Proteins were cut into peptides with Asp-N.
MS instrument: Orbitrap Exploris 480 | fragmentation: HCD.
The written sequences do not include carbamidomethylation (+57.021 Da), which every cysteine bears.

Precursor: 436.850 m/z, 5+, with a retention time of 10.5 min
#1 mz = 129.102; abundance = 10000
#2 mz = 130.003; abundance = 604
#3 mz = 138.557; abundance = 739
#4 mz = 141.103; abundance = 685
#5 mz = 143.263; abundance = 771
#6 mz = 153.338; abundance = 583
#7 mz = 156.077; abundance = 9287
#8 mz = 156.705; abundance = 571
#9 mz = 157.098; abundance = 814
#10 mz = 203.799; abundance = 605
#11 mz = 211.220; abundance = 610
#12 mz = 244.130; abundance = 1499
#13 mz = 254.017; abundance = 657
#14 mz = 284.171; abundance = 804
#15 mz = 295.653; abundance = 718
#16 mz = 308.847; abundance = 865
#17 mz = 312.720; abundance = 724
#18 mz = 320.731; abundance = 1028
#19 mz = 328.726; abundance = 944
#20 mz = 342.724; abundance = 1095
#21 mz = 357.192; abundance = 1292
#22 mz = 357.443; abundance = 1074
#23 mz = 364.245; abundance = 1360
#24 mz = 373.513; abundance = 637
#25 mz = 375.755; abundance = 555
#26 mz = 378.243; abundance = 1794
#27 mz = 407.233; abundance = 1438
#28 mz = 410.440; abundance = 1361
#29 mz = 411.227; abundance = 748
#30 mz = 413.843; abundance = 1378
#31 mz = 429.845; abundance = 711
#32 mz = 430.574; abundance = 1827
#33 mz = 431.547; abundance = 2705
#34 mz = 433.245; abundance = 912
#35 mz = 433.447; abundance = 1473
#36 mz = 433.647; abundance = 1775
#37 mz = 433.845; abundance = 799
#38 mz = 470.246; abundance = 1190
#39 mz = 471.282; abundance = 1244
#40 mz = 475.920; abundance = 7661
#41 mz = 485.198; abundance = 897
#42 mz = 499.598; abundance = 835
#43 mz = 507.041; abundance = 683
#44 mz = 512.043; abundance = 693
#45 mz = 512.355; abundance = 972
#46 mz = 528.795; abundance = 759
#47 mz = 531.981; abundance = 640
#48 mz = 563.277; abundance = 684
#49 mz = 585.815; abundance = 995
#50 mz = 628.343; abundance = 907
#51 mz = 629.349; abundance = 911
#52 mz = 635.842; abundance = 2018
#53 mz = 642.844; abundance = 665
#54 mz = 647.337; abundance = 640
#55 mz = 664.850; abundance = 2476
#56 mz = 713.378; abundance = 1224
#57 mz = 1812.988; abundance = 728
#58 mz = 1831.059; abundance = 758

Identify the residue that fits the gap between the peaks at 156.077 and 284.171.
It works out to 128.094, which fits lysine (K) (residue mass 128.095).

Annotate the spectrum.
y1 +H = 156.077, y2 +K = 284.171, y5 +SKE = 628.343, y7^2 +GK = 407.233, y8^2 +K = 471.282, y9^2 +D = 528.795, y10^2 +N = 585.815, y12^2 +SA = 664.850, y13^2 +P = 713.378, y13^3 = 475.920, y14^3 +A = 499.598, y19^5 = 413.843, b2 +DK = 244.130, b6^2 = 342.724, b7^2 +A = 378.243, precursor-H2O^5 = 433.245, precursor-NH3^5 = 433.447, int(PSAND) = 485.198, precursor-NH3^5 iso1 = 433.647, precursor-NH3^5 iso2 = 433.845

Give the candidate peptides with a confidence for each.
1. DKKKLAAPSANDKGKSKEKH 0.99